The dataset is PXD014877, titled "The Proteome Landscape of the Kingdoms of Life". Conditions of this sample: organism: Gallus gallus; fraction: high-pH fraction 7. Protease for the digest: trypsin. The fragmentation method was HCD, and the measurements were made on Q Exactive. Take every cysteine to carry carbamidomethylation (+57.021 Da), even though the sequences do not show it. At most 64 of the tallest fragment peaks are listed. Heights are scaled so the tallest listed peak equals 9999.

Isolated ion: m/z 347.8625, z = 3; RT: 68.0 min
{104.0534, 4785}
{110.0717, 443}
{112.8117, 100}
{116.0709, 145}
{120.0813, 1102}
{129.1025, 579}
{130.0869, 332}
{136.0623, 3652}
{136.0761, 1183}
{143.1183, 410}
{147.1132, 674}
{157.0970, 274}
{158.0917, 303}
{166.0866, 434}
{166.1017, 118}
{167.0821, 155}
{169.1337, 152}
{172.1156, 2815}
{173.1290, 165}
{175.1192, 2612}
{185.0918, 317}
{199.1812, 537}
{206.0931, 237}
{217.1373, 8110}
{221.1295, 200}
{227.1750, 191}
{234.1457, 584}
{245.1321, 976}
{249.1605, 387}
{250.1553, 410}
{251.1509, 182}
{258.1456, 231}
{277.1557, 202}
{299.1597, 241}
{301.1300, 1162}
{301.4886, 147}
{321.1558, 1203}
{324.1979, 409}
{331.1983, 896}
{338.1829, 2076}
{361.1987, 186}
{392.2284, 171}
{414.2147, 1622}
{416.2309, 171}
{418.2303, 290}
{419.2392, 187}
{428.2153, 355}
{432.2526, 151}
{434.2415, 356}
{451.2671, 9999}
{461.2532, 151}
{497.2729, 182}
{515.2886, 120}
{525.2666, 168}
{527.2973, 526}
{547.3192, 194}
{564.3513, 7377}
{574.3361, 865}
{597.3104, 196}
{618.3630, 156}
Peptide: YHLIPSPSK (fairly confident, 90%)
Molecular formula: C49H76N12O13 | Theoretical neutral mass: 1040.5655 Da | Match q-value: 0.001 | Protein: Tripeptidyl-peptidase 2 (TPP2, A0A1D5P774) | Cleavage: one end was not made by the enzyme | Order not fixed by the main ion series: Y1-H2
Peaks accounted for: 110.0717 imm. H, 129.1025 y1-H2O, 130.0869 y1-NH3, 136.0761 imm. Y, 147.1132 y1, 157.0970 y3-H2O^2, 166.1017 y3^2, 234.1457 y2, 258.1456 y5^2, 301.1300 b2, 331.1983 y3, 414.2147 b3, 418.2303 y4, 497.2729 y5-H2O, 515.2886 y5, 527.2973 b4